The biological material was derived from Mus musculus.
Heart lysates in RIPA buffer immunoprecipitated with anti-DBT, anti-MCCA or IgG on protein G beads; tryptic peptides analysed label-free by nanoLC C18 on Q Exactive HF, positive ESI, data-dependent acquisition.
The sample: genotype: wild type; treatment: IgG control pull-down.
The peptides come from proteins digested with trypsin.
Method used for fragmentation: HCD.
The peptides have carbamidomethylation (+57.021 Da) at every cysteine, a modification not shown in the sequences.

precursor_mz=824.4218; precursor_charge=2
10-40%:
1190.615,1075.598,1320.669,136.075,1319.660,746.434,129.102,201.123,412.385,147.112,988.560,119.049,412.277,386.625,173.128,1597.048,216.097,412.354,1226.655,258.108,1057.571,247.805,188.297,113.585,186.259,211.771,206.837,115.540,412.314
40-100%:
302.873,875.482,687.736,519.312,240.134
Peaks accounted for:
147.11	y1
519.31	y5
746.43	y7
875.48	y8
988.56	y9
1075.60	y10
1190.62	y11
1319.66	y12
201.12	b2
129.10	y1-H2O
1057.57	y10-H2O
240.13	b3-H2O
173.13	a2
216.10	internal SGA
258.11	internal GAE
1320.67	y12 isotope
Peptide call: ISGAEDSIENIGTTIK (0.99)
Elemental formula: C69H118N18O28
Precursor mass error: -4.4 ppm
Explained intensity: 52%
Bond coverage: 9 of 15
Order not fixed by the main ion series: I1-S2, G3-A4, N10-I11, G12-I15